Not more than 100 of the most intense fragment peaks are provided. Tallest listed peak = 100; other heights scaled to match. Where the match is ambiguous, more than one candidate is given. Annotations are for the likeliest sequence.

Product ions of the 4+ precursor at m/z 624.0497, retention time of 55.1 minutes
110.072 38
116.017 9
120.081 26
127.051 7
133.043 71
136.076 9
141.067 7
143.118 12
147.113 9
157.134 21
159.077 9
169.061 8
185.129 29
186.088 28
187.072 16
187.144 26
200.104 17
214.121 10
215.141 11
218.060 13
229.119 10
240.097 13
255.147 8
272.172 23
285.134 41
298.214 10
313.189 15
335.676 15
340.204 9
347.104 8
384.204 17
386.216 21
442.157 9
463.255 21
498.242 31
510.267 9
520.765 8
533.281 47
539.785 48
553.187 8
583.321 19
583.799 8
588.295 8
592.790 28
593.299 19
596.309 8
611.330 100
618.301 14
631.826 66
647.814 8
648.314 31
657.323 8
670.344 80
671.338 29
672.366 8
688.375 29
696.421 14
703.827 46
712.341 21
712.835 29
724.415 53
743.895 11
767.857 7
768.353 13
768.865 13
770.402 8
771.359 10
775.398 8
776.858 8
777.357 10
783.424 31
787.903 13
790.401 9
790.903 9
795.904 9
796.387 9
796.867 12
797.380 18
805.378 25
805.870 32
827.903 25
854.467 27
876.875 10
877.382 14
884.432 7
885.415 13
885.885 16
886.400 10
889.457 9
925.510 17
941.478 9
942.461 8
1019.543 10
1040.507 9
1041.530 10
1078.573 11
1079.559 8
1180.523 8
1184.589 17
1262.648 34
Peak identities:
611.330	b5
670.344	y5
133.043	immonium C(cam)
724.415	b6
533.281	y4
703.827	y13-NH3^2
285.134	b2
110.072	immonium H
498.242	b4
783.424	y6
648.314	y12-NH3^2
185.129	int(AL)
186.088	int(QG)
592.790	y11^2
854.467	y7
120.081	immonium F
805.378	y15^2
272.172	y2
463.255	y8^2
386.216	y3
712.341	y13^2
157.134	int(AL-CO)
925.510	y8
384.204	b3
1184.589	y11
187.072	int(GE)
335.676	y5^2
696.421	a6
877.382	y16-NH3^2+i
218.060	int(C[Carbamidomethyl]G)
240.097	int(E[Dehydrated]Q)
768.353	y14-NH3^2
796.867	y15-NH3^2
876.875	y16-NH3^2
214.121	int(VN)
777.357	y14^2+i
159.077	int(GE-CO)
941.478	b8
1040.507	y9
169.061	int(GE-H2O)
583.799	y11-H2O^2
647.814	y12-H2O^2
255.147	y2-NH3
776.858	y14^2
520.765	y9^2
347.104	int(C[Carbamidomethyl]GE)
884.432	b7
767.857	y14-H2O^2
Assignment: FHVNLLC[Carbamidomethyl]GEE[Dehydrated]QGSDAALHFNPR
Confidence in the match: about even, 60%
Competing matches: FHVNLLC[Carbamidomethyl]GEEQGS[Dehydrated]DAALHFNPR - less likely, 15%; none of these - less likely, 25%
Precursor neutral mass: 2492.170 Da

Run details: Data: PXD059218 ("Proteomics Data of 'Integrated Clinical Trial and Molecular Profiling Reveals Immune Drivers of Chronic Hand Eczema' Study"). Sample organism: Homo sapiens. Sample conditions: material: skin. The peptides result from digestion with trypsin. For these measurements the instrument was Orbitrap Exploris 480 and fragmentation was done by HCD.